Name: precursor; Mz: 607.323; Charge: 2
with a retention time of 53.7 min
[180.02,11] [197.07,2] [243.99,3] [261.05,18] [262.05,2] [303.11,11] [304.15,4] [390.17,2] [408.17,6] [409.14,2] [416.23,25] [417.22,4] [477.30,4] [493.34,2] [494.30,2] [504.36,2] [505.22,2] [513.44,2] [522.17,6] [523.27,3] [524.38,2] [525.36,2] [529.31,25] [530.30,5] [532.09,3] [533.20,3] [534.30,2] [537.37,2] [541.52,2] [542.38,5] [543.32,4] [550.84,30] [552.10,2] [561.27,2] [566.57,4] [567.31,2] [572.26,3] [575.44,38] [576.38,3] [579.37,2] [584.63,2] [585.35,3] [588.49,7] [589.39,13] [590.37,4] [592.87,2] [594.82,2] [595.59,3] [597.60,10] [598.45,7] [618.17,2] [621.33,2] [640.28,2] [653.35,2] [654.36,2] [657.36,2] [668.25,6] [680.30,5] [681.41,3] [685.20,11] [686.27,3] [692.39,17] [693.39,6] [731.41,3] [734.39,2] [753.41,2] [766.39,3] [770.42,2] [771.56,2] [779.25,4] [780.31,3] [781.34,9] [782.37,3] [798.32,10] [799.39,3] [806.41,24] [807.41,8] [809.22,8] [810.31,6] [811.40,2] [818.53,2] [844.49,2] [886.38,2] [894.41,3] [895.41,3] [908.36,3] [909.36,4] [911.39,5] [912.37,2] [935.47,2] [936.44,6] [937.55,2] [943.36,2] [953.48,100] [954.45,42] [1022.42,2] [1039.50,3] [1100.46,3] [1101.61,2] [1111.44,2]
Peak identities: 303.11 -> y2 +QR, 416.23 -> y3 +I, 529.31 -> y4 +I, 692.39 -> y5 +Y, 806.41 -> y6 +N, 953.48 -> y7 +F, 1100.46 -> y8 +M[Oxidation], 550.84 -> y8++, 261.05 -> b2 +IM[Oxidation], 408.17 -> b3 +F, 522.17 -> b4 +N, 685.20 -> b5 +Y, 798.32 -> b6 +I, 911.39 -> b7 +I, 1039.50 -> b8 +Q, 936.44 -> y7-NH3, 390.17 -> b3-H2O, 505.22 -> b4-NH3, 668.25 -> b5-NH3, 781.34 -> b6-NH3, 894.41 -> b7-NH3, 417.22 -> y3 isotope, 523.27 -> b4 isotope, 530.30 -> y4 isotope, 686.27 -> b5 isotope, 693.39 -> y5 isotope, 782.37 -> b6-NH3 isotope, 799.39 -> b6 isotope, 807.41 -> y6 isotope, 912.37 -> b7 isotope, 937.55 -> y7-NH3 isotope, 954.45 -> y7 isotope, 1101.61 -> y8 isotope
ID: IM[Oxidation]FNYIIQR
Estimated probability: 0.99
Mods: oxidation on M2
Explained intensity: 62%
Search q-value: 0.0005

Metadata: For digestion, trypsin was used. MS/MS on LTQ Orbitrap Velos, fragmentation by CID. Expect fragment mass errors of up to 0.5 m/z.